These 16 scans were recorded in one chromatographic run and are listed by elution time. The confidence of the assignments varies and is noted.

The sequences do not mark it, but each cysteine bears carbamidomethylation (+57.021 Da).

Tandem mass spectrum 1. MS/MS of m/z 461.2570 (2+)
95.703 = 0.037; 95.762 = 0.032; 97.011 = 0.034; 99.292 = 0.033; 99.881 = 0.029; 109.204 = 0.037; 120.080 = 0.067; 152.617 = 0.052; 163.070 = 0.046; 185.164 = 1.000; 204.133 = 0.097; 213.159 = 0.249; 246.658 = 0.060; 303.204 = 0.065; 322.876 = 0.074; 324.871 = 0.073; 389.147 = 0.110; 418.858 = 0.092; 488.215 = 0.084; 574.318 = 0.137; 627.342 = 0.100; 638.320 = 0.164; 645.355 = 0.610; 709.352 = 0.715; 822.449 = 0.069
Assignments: y2 +GK at 204.133 | y3 +V at 303.204 | y6 +SM[+15.9949]T at 638.320 | y7 +A at 709.352 | y8 +I at 822.449 | b2 +VI at 213.159 | y6-CH4SO at 574.318 | y7-CH4SO at 645.355 | a2 at 185.164
Best match: VIASM[+15.9949]TVGK
Confidence: fair
Could also be: -

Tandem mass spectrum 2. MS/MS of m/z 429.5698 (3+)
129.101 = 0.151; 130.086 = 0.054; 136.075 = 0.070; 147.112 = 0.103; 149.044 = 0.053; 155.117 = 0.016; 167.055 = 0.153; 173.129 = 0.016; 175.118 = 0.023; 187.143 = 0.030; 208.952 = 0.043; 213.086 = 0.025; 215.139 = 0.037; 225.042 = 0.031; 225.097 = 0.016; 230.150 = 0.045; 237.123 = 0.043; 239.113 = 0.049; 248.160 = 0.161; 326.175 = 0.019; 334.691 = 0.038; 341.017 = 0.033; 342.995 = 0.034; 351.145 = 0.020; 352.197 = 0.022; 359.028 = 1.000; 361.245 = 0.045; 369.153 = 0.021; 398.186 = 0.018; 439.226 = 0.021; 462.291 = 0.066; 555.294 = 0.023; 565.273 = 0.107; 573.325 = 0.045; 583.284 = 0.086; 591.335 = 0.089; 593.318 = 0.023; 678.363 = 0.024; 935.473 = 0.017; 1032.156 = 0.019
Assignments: none
Best match: no reliable match

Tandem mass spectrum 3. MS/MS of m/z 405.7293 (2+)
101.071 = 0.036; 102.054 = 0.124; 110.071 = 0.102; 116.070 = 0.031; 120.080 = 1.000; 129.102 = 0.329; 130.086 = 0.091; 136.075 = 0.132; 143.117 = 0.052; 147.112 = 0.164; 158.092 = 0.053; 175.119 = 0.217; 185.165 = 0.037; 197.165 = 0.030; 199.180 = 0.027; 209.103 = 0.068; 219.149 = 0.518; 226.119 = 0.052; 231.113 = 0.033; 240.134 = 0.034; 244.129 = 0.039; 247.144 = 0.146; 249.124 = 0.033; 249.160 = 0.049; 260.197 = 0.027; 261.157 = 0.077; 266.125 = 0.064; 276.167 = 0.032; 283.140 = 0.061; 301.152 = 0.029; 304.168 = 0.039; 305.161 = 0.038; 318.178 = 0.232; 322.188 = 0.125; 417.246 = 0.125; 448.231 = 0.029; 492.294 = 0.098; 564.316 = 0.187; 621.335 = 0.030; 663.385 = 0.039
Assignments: y1 +K at 147.112 | y2 +N at 261.157 | y3 +G at 318.178 | y4 +V at 417.246 | y5 +F at 564.316 | y6 +V at 663.385 | b2 +FV at 247.144 | y1-H2O at 129.102 | y1-NH3 at 130.086 | y2-NH3 at 244.129 | y3-NH3 at 301.152 | a2 at 219.149 | FVG internal at 304.168 | Imm-F at 120.080
Best match: FVFVGNK
Confidence: good
Could also be: -
Mods: none | Molecular formula: C40H59N9O9 | Matched intensity: 65% | Residues whose order the peaks leave open: none

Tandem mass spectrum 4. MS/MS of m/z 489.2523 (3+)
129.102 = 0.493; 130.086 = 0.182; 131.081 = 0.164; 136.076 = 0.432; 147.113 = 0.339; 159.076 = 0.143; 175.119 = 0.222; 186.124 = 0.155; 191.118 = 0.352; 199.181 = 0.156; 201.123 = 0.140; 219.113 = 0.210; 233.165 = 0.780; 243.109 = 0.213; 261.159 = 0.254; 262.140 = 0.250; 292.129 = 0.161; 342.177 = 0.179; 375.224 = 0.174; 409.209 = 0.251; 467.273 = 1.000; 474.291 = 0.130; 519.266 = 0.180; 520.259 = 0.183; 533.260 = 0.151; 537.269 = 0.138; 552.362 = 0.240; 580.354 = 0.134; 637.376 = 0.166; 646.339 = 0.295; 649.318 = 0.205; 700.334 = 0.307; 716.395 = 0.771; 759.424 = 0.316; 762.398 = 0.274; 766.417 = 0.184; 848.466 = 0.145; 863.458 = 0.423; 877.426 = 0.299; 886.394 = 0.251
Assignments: y1 +K at 147.113 | y2 +D at 262.140 | y3 +F at 409.209 | y4 +Q at 537.269 | y5 +Y at 700.334 | y7 +GE at 886.394 | b5 at 467.273 | b6 +L at 580.354 | b7 +G at 637.376 | b8 +E at 766.417 | y1-H2O at 129.102 | y1-NH3 at 130.086 | a6 at 552.362 | Imm-Y at 136.076
Best match: RVGPGLGEYQFDK
Confidence: firm
Could also be: -
Mods: none | Molecular formula: C66H100N18O20 | Matched intensity: 40% | Residues whose order the peaks leave open: R1-G5

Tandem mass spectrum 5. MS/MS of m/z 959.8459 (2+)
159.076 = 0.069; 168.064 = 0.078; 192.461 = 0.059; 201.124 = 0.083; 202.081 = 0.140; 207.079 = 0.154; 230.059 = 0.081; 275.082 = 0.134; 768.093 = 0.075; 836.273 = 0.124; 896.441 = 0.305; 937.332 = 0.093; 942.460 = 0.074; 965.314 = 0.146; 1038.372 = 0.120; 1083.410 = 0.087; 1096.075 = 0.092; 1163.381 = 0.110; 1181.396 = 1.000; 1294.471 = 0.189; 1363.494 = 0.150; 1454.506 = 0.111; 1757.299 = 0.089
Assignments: none
Best match: no confident match

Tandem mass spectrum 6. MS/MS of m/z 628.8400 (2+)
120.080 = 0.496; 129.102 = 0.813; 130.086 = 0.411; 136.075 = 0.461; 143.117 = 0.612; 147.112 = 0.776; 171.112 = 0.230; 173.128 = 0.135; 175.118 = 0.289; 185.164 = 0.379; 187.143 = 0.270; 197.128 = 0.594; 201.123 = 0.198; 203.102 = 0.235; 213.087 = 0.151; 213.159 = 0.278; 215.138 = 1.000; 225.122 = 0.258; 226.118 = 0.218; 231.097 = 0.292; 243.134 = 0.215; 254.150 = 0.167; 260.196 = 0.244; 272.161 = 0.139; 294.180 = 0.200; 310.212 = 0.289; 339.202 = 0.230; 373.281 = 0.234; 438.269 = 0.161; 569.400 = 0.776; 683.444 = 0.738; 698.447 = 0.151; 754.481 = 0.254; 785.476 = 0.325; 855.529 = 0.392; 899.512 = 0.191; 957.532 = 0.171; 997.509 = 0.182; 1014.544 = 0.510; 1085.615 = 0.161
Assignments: y1 +K at 147.112 | y2 +I at 260.196 | y3 +L at 373.281 | y5 +PV at 569.400 | y6 +E at 698.447 | y7 +S at 785.476 | y8 +N at 899.512 | y9 +D at 1014.544 | b2 +EL at 243.134 | y1-H2O at 129.102 | y1-NH3 at 130.086 | y9-NH3 at 997.509 | b2-H2O at 225.122 | a2 at 215.138 | PVL internal at 310.212
Best match: ELDNSEPVLIK
Confidence: firm
Could also be: -
Mods: none | Molecular formula: C55H93N13O20 | Matched intensity: 46% | Residues whose order the peaks leave open: E1-L2, P7-V8

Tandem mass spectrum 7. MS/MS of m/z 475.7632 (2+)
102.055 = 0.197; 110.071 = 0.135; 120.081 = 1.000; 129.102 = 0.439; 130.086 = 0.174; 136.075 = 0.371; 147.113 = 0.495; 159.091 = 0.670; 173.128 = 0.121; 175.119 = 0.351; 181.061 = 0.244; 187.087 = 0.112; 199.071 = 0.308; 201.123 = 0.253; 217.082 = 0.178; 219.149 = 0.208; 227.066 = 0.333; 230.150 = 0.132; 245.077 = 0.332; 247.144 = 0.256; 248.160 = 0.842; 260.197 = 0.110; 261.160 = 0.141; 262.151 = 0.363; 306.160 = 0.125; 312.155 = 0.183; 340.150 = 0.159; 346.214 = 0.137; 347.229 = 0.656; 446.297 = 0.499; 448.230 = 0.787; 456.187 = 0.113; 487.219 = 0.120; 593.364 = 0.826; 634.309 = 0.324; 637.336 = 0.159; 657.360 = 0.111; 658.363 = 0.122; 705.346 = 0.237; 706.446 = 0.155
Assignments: y1 +K at 147.113 | y2 +T at 248.160 | y3 +V at 347.229 | y4 +V at 446.297 | y5 +F at 593.364 | y6 +I at 706.446 | b2 +ED at 245.077 | y1-H2O at 129.102 | y1-NH3 at 130.086 | y2-H2O at 230.150 | b2-H2O at 227.066 | b3-H2O at 340.150 | b4-H2O at 487.219 | a1 at 102.055 | a2 at 217.082 | VT-CO internal at 173.128 | VT internal at 201.123 | FV-CO internal at 219.149 | FV internal at 247.144 | IF internal at 261.160 | FVV internal at 346.214 | Imm-F at 120.081
Best match: EDIFVVTK
Confidence: firm
Could also be: -
Mods: none | Molecular formula: C44H71N9O14 | Matched intensity: 61% | Residues whose order the peaks leave open: E1-D2

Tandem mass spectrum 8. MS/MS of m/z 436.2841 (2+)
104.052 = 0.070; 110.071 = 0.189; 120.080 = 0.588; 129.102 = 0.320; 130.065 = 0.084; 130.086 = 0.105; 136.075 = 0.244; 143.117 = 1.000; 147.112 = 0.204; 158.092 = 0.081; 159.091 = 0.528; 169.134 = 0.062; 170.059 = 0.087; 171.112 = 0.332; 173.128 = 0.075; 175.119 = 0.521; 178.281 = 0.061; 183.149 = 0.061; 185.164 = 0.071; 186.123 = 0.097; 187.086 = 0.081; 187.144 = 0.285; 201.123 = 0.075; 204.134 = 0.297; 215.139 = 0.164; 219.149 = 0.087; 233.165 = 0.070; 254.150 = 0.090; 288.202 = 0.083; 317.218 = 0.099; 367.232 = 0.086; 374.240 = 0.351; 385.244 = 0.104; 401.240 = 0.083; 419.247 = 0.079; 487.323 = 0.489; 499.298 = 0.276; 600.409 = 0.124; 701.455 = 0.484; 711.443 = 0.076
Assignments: y1 +K at 147.112 | y2 +G at 204.134 | y3 +L at 317.218 | y4 +G at 374.240 | y5 +L at 487.323 | y6 +I at 600.409 | y7 +T at 701.455 | b2 +AV at 171.112 | b4 +TI at 385.244 | y1-H2O at 129.102 | y1-NH3 at 130.086 | y2-H2O at 186.123 | b3-H2O at 254.150 | b4-H2O at 367.232 | a2 at 143.117 | VT-CO internal at 173.128 | TI-CO internal at 187.144 | VT internal at 201.123 | TI internal at 215.139
Best match: AVTILGLGK
Confidence: firm
Could also be: -
Mods: none | Molecular formula: C40H74N10O11 | Matched intensity: 58% | Residues whose order the peaks leave open: A1-V2

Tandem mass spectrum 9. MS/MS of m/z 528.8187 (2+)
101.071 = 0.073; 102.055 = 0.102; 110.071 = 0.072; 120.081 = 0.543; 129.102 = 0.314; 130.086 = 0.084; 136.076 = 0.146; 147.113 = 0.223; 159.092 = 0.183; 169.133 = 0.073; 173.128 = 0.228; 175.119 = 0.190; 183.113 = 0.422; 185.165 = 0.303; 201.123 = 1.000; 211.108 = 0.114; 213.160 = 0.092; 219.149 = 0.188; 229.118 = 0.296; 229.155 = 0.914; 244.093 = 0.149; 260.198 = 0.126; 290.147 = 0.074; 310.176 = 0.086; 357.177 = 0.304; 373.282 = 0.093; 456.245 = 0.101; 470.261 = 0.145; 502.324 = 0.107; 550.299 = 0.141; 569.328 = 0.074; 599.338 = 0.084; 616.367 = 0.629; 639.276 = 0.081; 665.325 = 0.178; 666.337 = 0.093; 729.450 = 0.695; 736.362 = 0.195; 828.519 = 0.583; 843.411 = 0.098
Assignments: y1 +K at 147.113 | y2 +L at 260.198 | y6 at 616.367 | y7 +I at 729.450 | y8 +V at 828.519 | b2 +EV at 229.118 | b6 at 599.338 | y1-H2O at 129.102 | y1-NH3 at 130.086 | b2-H2O at 211.108 | b3-H2O at 310.176 | a1 at 102.055 | a2 at 201.123 | VI-CO internal at 185.165 | VI internal at 213.160 | GTPT internal at 357.177
Best match: EVVIGTPTLK
Confidence: good
Could also be: -
Mods: none | Molecular formula: C48H85N11O15 | Matched intensity: 52% | Residues whose order the peaks leave open: E1-V2, G5-T6, P7-T8

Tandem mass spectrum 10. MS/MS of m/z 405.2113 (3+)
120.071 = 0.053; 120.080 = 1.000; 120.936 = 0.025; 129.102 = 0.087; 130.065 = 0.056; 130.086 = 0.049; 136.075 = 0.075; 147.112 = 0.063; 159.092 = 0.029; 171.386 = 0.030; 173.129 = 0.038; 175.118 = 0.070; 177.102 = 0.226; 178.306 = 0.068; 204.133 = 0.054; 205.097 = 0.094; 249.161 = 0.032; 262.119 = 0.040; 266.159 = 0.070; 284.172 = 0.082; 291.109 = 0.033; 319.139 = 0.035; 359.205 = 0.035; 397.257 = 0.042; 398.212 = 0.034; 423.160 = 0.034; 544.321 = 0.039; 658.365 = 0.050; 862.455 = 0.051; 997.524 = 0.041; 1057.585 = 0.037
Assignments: y1 +K at 147.112 | y2 +H at 284.172 | y3 +L at 397.257 | y4 +F at 544.321 | y5 +N at 658.365 | y7 +GF at 862.455 | b2 +FG at 205.097 | y1-H2O at 129.102 | y1-NH3 at 130.086 | y2-H2O at 266.159 | a2 at 177.102 | FN internal at 262.119 | GFN internal at 319.139 | Imm-F at 120.080
Best match: FGFGFNFLHK
Confidence: firm
Could also be: -
Mods: none | Molecular formula: C62H80N14O12 | Matched intensity: 72% | Residues whose order the peaks leave open: F1-G2, G4-F5

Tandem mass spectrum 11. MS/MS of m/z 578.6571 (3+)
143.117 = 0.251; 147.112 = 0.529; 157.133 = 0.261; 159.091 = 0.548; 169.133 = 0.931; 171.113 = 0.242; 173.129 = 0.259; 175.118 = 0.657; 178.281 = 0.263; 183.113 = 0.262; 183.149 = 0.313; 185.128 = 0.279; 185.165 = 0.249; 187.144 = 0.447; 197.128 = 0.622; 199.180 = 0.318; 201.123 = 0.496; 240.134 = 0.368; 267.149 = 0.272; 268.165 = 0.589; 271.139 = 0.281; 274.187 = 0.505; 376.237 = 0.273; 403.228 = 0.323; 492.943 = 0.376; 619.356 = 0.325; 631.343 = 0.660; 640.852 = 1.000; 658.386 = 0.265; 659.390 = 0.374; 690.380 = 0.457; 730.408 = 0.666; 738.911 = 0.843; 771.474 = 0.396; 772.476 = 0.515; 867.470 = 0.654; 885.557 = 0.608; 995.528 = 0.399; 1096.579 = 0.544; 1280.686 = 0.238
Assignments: none
Best match: no confident match

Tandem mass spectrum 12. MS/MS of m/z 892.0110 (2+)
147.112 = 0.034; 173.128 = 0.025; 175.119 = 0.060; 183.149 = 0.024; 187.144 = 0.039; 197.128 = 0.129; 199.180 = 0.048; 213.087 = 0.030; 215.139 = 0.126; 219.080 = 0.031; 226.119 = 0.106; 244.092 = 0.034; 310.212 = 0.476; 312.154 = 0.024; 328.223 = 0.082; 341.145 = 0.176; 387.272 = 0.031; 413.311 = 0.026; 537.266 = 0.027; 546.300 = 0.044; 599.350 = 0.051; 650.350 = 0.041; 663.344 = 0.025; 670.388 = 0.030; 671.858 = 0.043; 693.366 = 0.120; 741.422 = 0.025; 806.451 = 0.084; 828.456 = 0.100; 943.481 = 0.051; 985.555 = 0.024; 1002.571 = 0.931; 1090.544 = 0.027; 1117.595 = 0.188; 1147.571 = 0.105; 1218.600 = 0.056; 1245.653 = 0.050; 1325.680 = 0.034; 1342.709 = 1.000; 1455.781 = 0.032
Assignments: none
Best match: unidentified

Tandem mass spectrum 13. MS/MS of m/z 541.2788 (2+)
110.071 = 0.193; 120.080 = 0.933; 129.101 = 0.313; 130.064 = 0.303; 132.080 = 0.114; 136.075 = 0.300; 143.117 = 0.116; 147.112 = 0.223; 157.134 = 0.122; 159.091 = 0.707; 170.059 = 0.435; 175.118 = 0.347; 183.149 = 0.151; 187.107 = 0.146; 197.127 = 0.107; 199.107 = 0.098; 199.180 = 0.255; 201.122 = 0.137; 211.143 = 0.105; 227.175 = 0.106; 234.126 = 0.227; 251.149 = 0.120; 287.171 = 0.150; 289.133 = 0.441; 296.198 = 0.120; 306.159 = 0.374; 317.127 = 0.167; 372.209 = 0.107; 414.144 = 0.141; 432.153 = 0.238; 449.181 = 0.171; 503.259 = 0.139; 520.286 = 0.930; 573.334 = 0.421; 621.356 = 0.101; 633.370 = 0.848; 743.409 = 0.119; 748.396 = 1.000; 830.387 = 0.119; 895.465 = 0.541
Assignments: y1 +R at 175.118 | y4 +PFT at 520.286 | y5 +L at 633.370 | y6 +D at 748.396 | y7 +F at 895.465 | b3 +WFD at 449.181 | y4-NH3 at 503.259 | a2 at 306.159 | LP-CO internal at 183.149 | LP internal at 211.143 | Imm-F at 120.080 | Imm-W at 159.091
Best match: WFDLPFTR
Confidence: good
Could also be: -
Mods: none | Molecular formula: C54H72N12O12 | Matched intensity: 53% | Residues whose order the peaks leave open: P5-T7

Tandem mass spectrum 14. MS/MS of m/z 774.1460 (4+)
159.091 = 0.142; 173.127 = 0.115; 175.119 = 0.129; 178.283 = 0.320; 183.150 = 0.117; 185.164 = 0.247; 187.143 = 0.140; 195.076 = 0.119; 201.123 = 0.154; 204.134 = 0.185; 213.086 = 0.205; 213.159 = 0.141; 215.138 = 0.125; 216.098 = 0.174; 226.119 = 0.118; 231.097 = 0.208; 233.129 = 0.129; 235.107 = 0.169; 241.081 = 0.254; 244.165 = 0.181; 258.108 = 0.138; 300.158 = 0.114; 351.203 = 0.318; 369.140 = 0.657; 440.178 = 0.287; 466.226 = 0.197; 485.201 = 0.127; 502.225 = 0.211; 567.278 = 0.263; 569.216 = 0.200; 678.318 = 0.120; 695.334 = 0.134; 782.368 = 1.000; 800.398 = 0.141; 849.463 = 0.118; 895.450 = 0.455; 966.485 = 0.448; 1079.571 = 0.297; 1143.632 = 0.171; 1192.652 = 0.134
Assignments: y2 +GK at 204.134 | y3 +F at 351.203 | y4 +D at 466.226 | y5 +T at 567.278 | y6 +Q at 695.334 | y7 +S at 782.368 | y8 +I at 895.450 | y9 +A at 966.485 | y10 +L at 1079.571 | y11 +L at 1192.652 | b2-H2O at 241.081 | b3-H2O at 369.140 | b4-H2O at 440.178 | b5-H2O at 569.216 | a2 at 231.097 | IS-CO internal at 173.127 | IS internal at 201.123 | DP internal at 213.086 | SQ internal at 216.098 | SF internal at 235.107 | EQ internal at 258.108
Best match: EEQAEVADPKDLDKVSFLLAISQTDFGK
Confidence: good
Could also be: -
Mods: none | Molecular formula: C137H217N33O48 | Matched intensity: 67% | Residues whose order the peaks leave open: E1-F17, G27-K28

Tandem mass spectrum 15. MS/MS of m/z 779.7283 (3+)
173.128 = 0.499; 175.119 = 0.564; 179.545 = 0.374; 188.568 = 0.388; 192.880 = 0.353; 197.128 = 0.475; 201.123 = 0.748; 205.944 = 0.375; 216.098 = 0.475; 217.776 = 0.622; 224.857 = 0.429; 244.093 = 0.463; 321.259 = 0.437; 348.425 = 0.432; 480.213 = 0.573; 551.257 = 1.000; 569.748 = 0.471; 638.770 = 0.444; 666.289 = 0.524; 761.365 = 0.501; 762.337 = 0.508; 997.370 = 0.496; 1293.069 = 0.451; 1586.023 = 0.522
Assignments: none
Best match: unidentified

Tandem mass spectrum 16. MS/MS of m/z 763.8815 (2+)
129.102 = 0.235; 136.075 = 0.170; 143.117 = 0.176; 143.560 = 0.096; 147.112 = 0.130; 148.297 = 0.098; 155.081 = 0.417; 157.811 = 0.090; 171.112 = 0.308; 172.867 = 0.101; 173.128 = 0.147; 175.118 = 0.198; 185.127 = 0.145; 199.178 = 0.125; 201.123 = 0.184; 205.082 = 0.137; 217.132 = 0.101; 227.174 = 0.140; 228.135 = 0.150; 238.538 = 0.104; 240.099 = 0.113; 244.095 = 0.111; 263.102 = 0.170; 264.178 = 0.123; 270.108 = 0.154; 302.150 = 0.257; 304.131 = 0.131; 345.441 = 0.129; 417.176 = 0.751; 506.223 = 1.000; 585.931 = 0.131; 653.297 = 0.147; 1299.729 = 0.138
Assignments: none
Best match: unknown

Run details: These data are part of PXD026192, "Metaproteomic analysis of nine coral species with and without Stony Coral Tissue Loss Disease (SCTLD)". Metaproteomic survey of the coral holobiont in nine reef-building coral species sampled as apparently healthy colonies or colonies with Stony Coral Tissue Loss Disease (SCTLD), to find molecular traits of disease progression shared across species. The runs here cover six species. Sample details: organism: Dichocoenia stokesii; material: coral nubbin (tissue with skeleton). Enzyme used for proteolysis: trypsin. Measured on Orbitrap Fusion Lumos.